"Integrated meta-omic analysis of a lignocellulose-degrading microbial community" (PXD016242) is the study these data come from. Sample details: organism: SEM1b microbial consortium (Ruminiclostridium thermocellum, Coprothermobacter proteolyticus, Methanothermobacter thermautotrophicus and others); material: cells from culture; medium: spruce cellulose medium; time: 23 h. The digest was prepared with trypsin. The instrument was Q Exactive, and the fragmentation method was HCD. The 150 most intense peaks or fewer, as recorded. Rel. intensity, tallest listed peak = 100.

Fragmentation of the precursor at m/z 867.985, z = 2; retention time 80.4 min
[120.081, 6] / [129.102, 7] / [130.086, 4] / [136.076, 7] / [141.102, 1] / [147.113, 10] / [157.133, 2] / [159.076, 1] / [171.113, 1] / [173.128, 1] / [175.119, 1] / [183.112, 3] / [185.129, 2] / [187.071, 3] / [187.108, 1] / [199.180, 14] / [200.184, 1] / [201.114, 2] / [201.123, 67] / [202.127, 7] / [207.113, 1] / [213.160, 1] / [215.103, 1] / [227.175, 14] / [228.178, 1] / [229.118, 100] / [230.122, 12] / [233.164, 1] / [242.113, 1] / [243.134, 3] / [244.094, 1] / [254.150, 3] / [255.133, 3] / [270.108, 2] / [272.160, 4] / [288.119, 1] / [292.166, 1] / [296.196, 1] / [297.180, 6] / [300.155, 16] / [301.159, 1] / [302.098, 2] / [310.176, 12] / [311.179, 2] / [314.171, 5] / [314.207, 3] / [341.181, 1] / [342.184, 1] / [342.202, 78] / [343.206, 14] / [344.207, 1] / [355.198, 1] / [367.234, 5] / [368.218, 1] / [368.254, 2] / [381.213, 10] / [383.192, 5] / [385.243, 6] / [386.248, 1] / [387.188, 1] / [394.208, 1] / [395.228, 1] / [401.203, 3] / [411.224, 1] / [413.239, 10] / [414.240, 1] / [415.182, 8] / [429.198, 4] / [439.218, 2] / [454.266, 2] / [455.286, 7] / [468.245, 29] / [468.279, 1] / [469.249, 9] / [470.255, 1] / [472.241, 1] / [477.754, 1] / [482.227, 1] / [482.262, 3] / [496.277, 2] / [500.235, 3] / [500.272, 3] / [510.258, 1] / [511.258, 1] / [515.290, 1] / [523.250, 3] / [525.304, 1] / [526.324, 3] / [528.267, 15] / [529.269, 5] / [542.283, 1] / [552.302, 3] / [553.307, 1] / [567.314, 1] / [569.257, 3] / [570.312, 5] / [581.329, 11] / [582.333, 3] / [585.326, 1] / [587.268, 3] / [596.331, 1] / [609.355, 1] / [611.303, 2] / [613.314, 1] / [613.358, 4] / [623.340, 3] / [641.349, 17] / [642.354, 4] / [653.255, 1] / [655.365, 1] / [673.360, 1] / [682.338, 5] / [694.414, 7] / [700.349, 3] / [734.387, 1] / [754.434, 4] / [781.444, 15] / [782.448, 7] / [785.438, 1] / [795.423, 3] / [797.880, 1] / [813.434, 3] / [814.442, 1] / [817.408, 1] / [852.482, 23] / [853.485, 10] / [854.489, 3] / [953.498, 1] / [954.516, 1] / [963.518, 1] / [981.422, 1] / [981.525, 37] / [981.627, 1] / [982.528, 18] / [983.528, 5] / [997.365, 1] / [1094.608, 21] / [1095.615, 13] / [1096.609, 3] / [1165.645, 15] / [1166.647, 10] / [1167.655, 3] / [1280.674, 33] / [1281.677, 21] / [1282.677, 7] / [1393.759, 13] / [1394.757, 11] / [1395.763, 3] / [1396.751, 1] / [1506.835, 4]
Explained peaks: y1+ +K 147.11, y2+ +Y 310.18, y3+ +A 381.21, y4+ +S 468.25, y5+ +I 581.33, y6+ +L 694.41, y7+ +S 781.44, y8+ +A 852.48, y9+ +E 981.53, y10+ +L 1094.61, y11+ +A 1165.65, y12+ +D 1280.67, y13+ +L 1393.76, y14+ +L 1506.84, b2+ +DI 229.12, b3+ +L 342.20, b4+ +L 455.29, b5+ +D 570.31, b6+ +A 641.35, b7+ +L 754.43, b9+ +EA 954.52, y1-H2O+ 129.10, y1-NH3+ 130.09, y2-H2O+ 292.17, y9-H2O+ 963.52, y9-H2O++ 482.26, b5-H2O+ 552.30, b6-H2O+ 623.34, a2+ 201.12, a3+ 314.21, a6+ 613.36, internal-AL-CO 157.13, internal-AS 159.08, internal-AL 185.13, internal-DA 187.07, internal-IL-CO 199.18, internal-IL 227.18, internal-LE 243.13, internal-ASL-H2O 254.15, internal-EAS-H2O 270.11, internal-ASL 272.16, internal-EAS 288.12, internal-LDA 300.16, internal-ALE 314.17, internal-ASLI 385.24, internal-LEAS 401.20, internal-LLDA 413.24, internal-DALE 429.20, immonium Y 136.08, internal-IL-CO M+1 200.18, a2+ M+1 202.13, internal-IL M+1 228.18, b2+ M+1 230.12, internal-LDA M+1 301.16, y2+ M+1 311.18, b3+ M+1 343.21, b3+ M+2 344.21, internal-ASLI M+1 386.25, internal-LLDA M+1 414.24, y4+ M+1 469.25, y4+ M+2 470.26, b5-H2O+ M+1 553.31, y5+ M+1 582.33, b6+ M+1 642.35, y7+ M+1 782.45, y8+ M+1 853.49, y8+ M+2 854.49, y9+ M+1 982.53, y9+ M+2 983.53, y10+ M+1 1095.62, y10+ M+2 1096.61, y11+ M+1 1166.65, y11+ M+2 1167.66, y12+ M+1 1281.68, y12+ M+2 1282.68, y13+ M+1 1394.76, y13+ M+2 1395.76
Likeliest peptide: DILLDALEASLISAYK
ID confidence: near certain, 99%
PTMs: none | Molecular formula: C79H131N17O26 | Calculated monoisotopic mass: 1733.9451 Da | Share of listed intensity explained: 85% | Backbone bonds with an ion: 14 of 15 | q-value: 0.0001 | Source protein: Transcription termination/antitermination protein NusA (nusA, U4Q8N7) | Protein positions: 27-42 | Species: Tepidanaerobacter acetatoxydans